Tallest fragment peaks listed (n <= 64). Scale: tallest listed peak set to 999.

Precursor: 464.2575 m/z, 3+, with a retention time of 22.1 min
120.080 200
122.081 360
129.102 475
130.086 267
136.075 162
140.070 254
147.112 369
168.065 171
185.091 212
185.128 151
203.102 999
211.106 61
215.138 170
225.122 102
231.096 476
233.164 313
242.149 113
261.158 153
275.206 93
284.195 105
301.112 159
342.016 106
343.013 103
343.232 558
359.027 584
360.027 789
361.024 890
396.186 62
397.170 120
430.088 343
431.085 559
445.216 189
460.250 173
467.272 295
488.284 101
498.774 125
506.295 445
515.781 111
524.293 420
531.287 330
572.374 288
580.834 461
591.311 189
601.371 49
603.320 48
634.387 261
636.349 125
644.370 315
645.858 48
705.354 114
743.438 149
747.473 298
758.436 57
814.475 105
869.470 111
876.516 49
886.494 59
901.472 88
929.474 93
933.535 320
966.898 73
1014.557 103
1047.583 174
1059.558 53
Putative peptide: TELNGEIKYPVK
Estimated confidence: very high, 99%
Modified residues: none; Organism: Spironucleus salmonicida; Precursor neutral mass: 1389.751 Da; Order taken from the database: T1-E2, P10-V11
Matched peaks: 147.11: y(1) | 343.23: y(3) | 506.30: y(4) | 634.39: y(5) | 747.47: y(6) | 876.52: y(7) | 933.54: y(8) | 467.27: y(8)^2 | 1047.58: y(9) | 524.29: y(9)^2 | 580.83: y(10)^2 | 231.10: b(2) | 129.10: y(1)-18 | 130.09: y(1)-17 | 488.28: y(4)-18 | 515.78: y(9)-17^2 | 636.35: y(11)-18^2 | 203.10: a(2) | 301.11: int(NGE) | 136.08: immonium Y

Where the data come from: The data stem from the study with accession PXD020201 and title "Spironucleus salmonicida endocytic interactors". This one is from Spironucleus salmonicida. The sample: extract: native anti-HA co-immunoprecipitation eluate. Protein cleavage by trypsin. Data were collected on Orbitrap Fusion Lumos.